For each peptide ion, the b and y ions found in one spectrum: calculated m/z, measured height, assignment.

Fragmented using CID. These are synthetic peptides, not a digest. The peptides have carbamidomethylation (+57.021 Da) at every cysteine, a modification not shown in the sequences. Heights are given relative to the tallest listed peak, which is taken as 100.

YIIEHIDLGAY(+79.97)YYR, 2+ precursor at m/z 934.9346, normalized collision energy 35
{277.155, 5} = b2
{338.182, 4} = y2
{390.239, 5} = b3
{493.213, 3} = y7^2+
{501.246, 13} = y3
{519.281, 5} = b4
{527.782, 2} = b9^2+
{563.301, 2} = b10^2+
{656.340, 44} = b5
{675.798, 42} = y10^2+
{684.815, 3} = b11^2+
{740.319, 14} = y11^2+
{744.275, 17} = y4
{766.347, 2} = b12^2+
{769.424, 52} = b6
{796.861, 43} = y12^2+
{815.312, 19} = y5
{847.879, 3} = b13^2+
{853.403, 16} = y13^2+
{872.334, 98} = y6
{884.451, 74} = b7
{985.418, 72} = y7
{997.535, 43} = b8
{1054.557, 9} = b9
{1100.445, 100} = y8
{1125.594, 18} = b10
{1213.529, 72} = y9
{1350.588, 38} = y10
{1368.624, 9} = b11
{1479.630, 8} = y11
{1531.687, 5} = b12
{1592.714, 4} = y12
{1694.750, 4} = b13

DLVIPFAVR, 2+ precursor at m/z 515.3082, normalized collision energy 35
{175.119, 1} = y1
{229.118, 23} = b2
{274.187, 2} = y2
{295.176, 4} = y5^2+
{328.187, 49} = b3
{351.719, 4} = y6^2+
{401.253, 4} = y7^2+
{441.271, 61} = b4
{492.293, 2} = y4
{589.346, 100} = y5
{702.430, 49} = y6
{801.498, 26} = y7
{855.497, 1} = b8

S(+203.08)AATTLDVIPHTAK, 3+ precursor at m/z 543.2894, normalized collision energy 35
{218.150, 3} = y2
{228.632, 2} = y4^2+
{277.158, 6} = y5^2+
{319.198, 4} = y3
{333.700, 9} = y6^2+
{362.156, 1} = b2
{383.235, 8} = y7^2+
{433.193, 2} = b3
{440.748, 9} = y8^2+
{456.257, 6} = y4
{497.290, 11} = y9^2+
{534.241, 73} = b4
{547.814, 3} = y10^2+
{553.309, 95} = y5
{598.338, 17} = y11^2+
{633.856, 100} = y12^2+
{635.288, 9} = b5
{655.335, 8} = b11^2+
{666.393, 25} = y6
{669.375, 6} = y13^2+
{705.859, 5} = b12^2+
{741.378, 11} = b13^2+
{748.372, 1} = b6
{765.462, 11} = y7
{863.399, 3} = b7
{880.489, 20} = y8
{962.468, 4} = b8
{993.573, 7} = y9
{1094.620, 3} = y10
{1195.668, 2} = y11
{1266.705, 4} = y12

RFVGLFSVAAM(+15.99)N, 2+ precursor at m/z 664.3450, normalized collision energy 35
{280.096, 22} = y2
{304.177, 8} = b2
{351.133, 22} = y3
{360.713, 8} = b6^2+
{403.245, 20} = b3
{404.229, 12} = b7^2+
{422.170, 38} = y4
{453.763, 6} = b8^2+
{460.267, 6} = b4
{489.282, 12} = b9^2+
{521.239, 18} = y5
{524.801, 18} = b10^2+
{573.351, 50} = b5
{598.318, 78} = b11^2+
{608.271, 42} = y6
{720.419, 44} = b6
{755.339, 44} = y7
{807.451, 30} = b7
{868.423, 4} = y8
{906.520, 100} = b8
{925.445, 24} = y9
{977.557, 66} = b9
{1024.513, 8} = y10
{1048.594, 46} = b10
{1195.629, 6} = b11

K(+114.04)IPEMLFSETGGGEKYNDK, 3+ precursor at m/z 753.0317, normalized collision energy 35
{356.229, 5} = b2
{667.341, 1} = y5
{716.323, 2} = y13^2+
{731.356, 2} = b13^2+
{838.385, 2} = y15^2+
{951.433, 100} = y17^2+
{1007.975, 1} = y18^2+

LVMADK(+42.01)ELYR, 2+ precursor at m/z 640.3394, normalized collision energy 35
{213.160, 11} = b2
{338.182, 35} = y2
{344.200, 6} = b3
{415.237, 5} = b4
{433.224, 1} = y6^2+
{451.266, 8} = y3
{530.264, 6} = b5
{534.263, 100} = y8^2+
{580.309, 11} = y4
{583.797, 4} = y9^2+
{700.370, 6} = b6
{750.414, 12} = y5
{829.412, 5} = b7
{865.441, 25} = y6
{936.479, 32} = y7
{942.496, 25} = b8
{1067.519, 57} = y8
{1105.560, 10} = b9

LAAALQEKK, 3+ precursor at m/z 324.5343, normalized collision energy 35
{138.108, 1} = y2^2+
{147.113, 2} = y1
{185.128, 14} = b2
{256.166, 1} = b3
{275.208, 4} = y2
{358.719, 6} = y6^2+
{394.237, 100} = y7^2+
{404.250, 2} = y3
{413.245, 1} = b8^2+
{429.756, 87} = y8^2+

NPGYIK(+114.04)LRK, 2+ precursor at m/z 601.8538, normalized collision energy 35
{212.103, 4} = b2
{269.124, 4} = b3
{303.214, 3} = y2
{386.264, 3} = y5^2+
{416.298, 8} = y3
{432.188, 6} = b4
{467.795, 6} = y6^2+
{496.306, 55} = y7^2+
{528.801, 22} = b8^2+
{545.272, 100} = b5
{658.436, 16} = y4
{771.520, 23} = y5
{787.410, 4} = b6
{900.494, 2} = b7
{934.583, 12} = y6
{991.605, 8} = y7
{1056.595, 4} = b8

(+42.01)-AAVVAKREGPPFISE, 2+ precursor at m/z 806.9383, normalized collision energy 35
{284.160, 61} = b3
{348.177, 2} = y3
{383.229, 45} = b4
{454.266, 14} = b5
{511.293, 2} = b10^2+
{580.309, 9} = y10^2+
{582.361, 2} = b6
{592.298, 11} = y5
{615.828, 20} = y11^2+
{633.354, 20} = b12^2+
{665.362, 25} = y12^2+
{689.350, 100} = y6
{714.896, 14} = y13^2+
{733.412, 29} = b14^2+
{738.462, 27} = b7
{746.372, 15} = y7
{750.414, 15} = y14^2+
{867.505, 38} = b8
{875.415, 6} = y8
{924.526, 78} = b9
{1021.579, 12} = b10
{1031.516, 49} = y9
{1118.632, 4} = b11
{1159.611, 29} = y10
{1230.648, 37} = y11
{1265.700, 2} = b12
{1329.716, 20} = y12
{1378.784, 2} = b13

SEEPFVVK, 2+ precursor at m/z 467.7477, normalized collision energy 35
{147.113, 2} = y1
{217.082, 55} = b2
{246.181, 8} = y2
{345.250, 2} = y3
{346.124, 22} = b3
{359.710, 1} = y6^2+
{424.232, 3} = y7^2+
{589.371, 61} = y5
{590.246, 15} = b5
{689.314, 5} = b6
{718.413, 100} = y6
{788.383, 6} = b7

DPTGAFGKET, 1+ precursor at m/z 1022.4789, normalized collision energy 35
{434.225, 2} = y4
{442.193, 4} = b5
{581.293, 5} = y5
{589.262, 9} = b6
{646.283, 7} = b7
{652.330, 2} = y6
{709.352, 9} = y7
{774.378, 9} = b8
{810.399, 8} = y8
{903.421, 18} = b9
{907.452, 100} = y9